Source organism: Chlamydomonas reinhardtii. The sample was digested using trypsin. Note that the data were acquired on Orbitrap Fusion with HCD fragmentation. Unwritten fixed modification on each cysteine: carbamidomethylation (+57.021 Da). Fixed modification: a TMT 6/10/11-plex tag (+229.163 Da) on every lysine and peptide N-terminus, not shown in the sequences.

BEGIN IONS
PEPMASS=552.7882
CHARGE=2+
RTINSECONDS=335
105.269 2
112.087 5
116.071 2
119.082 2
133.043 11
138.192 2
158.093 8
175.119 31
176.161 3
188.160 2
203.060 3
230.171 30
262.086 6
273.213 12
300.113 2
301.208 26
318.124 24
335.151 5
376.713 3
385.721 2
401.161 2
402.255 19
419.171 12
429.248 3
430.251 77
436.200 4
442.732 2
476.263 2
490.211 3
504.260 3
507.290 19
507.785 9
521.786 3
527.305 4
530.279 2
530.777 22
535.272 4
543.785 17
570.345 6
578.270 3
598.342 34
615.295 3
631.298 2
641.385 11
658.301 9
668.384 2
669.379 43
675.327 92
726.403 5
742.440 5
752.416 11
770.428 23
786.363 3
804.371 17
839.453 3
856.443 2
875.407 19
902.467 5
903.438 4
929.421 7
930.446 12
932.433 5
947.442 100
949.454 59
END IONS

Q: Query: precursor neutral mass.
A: The calculation (m/z − 1.00728) × 2 returns 1103.562 Da.

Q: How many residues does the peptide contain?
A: 8 residues in total.

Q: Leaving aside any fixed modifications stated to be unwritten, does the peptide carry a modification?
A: No modifications to list.

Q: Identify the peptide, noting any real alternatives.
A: AEPAATCR
Probability correct: 0.99

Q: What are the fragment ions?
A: 112.087 = Imm-R-NH3, 133.043 = Imm-C(cam), 158.093 = y1-NH3, 175.119 = y1, 230.171 = tag ion, 262.086 = TC internal, 273.213 = a1, 301.208 = b1, 318.124 = y2-NH3, 335.151 = y2, 402.255 = a2, 419.171 = y3-NH3, 430.251 = b2, 436.200 = y3, 490.211 = y4-NH3, 527.305 = b3, 543.785 = precursor-H2O²⁺, 570.345 = a4, 578.270 = y5, 598.342 = b4, 641.385 = a5, 658.301 = y6-NH3, 669.379 = b5, 675.327 = y6, 752.416 = b6-H2O, 770.428 = b6, 786.363 = y7-H2O, 804.371 = y7

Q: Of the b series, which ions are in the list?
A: b1, b2, b3, b4, b5 and b6.

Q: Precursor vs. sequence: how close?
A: The deviation from the calculated m/z of 552.7871 is +2.0 ppm.